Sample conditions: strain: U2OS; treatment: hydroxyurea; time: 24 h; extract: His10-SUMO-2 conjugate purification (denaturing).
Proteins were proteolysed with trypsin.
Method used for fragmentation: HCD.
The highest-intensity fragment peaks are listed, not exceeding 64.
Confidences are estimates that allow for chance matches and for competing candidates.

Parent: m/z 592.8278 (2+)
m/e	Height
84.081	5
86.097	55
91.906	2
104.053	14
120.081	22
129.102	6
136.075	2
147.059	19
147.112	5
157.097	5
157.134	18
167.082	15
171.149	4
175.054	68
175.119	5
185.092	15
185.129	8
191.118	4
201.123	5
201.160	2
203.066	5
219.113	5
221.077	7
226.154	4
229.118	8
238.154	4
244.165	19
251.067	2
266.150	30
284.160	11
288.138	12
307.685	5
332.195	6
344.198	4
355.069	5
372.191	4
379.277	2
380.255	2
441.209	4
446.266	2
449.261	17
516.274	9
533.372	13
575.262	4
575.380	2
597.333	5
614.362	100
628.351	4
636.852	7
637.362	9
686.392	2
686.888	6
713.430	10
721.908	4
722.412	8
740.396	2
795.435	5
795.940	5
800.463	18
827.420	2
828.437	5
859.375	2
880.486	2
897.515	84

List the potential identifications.
(carb)-MLPSVPATAVR
Probability: 99%

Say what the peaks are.
y1 = 175.119; y6 = 614.362; y6^2+ = 307.685; y7 = 713.430; y8 = 800.463; y9 = 897.515; y9^2+ = 449.261; b1 = 175.054; b2 = 288.138; y6-17 = 597.333; y9-17 = 880.486; a1 = 147.059; PS-28 internal = 157.097; PS-18 internal = 167.082; PS internal = 185.092; PSV-18 internal = 266.150; PSV internal = 284.160; immonium L/I = 86.097; immonium M = 104.053

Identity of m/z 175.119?
m/z 175.119 is labelled y1, which refers to the last residue (R), charge 1+.

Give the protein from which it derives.
Zinc finger MYM-type protein 4 (ZMYM4, Q5VZL5), residues 328 to 338.

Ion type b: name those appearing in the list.
b1 and b2.